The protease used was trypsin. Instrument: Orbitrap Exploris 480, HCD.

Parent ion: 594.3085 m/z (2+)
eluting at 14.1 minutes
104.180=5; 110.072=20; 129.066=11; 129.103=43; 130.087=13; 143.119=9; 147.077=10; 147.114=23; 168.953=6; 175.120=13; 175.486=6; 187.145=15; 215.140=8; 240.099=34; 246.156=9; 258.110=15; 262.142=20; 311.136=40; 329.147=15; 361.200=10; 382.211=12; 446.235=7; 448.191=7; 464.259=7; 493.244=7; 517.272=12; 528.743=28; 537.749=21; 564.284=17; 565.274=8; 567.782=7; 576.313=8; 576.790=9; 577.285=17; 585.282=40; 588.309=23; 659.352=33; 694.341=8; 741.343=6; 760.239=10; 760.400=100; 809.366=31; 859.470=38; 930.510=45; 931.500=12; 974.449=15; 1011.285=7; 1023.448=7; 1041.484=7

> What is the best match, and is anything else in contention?
EQAVTAAAAEAR - 99%

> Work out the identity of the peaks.
y1+ = 175.12, b2-H2O+ = 240.10, y2+ = 246.16, b2+ = 258.11, b3-H2O+ = 311.14, b3+ = 329.15, y4+ = 446.24, y5+ = 517.27, y6+ = 588.31, y7+ = 659.35, y8+ = 760.40, y9+ = 859.47, y10+ = 930.51